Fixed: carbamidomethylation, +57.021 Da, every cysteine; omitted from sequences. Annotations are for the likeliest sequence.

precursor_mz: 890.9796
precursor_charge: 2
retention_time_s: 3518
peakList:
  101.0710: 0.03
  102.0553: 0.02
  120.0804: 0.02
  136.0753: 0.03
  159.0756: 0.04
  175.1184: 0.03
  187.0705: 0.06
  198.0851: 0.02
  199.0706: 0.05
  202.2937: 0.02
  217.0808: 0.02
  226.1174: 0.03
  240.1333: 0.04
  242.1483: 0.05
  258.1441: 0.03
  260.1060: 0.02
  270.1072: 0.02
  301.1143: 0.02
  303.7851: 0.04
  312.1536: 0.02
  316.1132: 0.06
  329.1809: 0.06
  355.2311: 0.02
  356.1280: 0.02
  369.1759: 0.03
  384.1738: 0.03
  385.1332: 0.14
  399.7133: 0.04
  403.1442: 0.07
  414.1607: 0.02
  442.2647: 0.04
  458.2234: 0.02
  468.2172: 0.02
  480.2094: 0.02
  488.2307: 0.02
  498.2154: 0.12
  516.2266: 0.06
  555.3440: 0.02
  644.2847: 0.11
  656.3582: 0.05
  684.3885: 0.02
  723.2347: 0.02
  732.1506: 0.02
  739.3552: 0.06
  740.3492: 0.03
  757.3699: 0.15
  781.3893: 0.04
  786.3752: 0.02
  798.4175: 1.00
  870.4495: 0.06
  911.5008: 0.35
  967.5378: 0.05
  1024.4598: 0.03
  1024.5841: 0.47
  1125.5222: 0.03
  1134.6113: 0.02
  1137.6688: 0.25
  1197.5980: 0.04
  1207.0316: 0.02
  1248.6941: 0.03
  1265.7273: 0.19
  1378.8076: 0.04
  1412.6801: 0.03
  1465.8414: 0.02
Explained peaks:
immonium Q 101.0710
immonium E 102.0553
a2 159.0756
y1 175.1184
b2 187.0705
ES-H2O internal 199.0706
ES internal 217.0808
PQ internal 226.1174
LQ internal 242.1483
b3 316.1132
SLQ internal 329.1809
LQI internal 355.2311
b4-H2O 385.1332
b4 403.1442
SLQI internal 442.2647
ESLQ internal 458.2234
PQNQ internal 468.2172
a5 488.2307
b5-H2O 498.2154
b5 516.2266
b6 644.2847
b7-H2O 739.3552
b7-NH3 740.3492
b7 757.3699
y7-NH3 781.3893
y7 798.4175
b8 870.4495
y8 911.5008
y9 1024.5841
y10 1137.6688
y11-NH3 1248.6941
y11 1265.7273
y12 1378.8076
y13 1465.8414
Best hit: DAESLQIIIPQNQVGR
Probability correct: 99%
Lower-ranked matches: none close
PTMs: none; Formula: C76H129N23O26; Calculated monoisotopic mass: 1779.9479 Da; Precursor mass error: -1.8 ppm; Bond coverage: 9 of 15; Source protein: Rab GDP dissociation inhibitor (LOC116301660, A0A6P8IIN4); Protein positions: 313-328; Measured neutral mass: 1779.945 Da; Residues whose order the peaks leave open: D1-A2, P10-G15

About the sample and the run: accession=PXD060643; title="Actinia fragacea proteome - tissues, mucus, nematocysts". Organism: Actinia fragacea. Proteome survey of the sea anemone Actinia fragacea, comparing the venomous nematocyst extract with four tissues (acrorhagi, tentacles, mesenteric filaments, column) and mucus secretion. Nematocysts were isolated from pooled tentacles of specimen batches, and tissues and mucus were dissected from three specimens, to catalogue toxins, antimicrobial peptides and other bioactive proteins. Recorded for this sample: extract: SDT buffer protein extract, trypsin digest. For digestion, trypsin was used. Note that the data were acquired on Q Exactive HF with HCD fragmentation.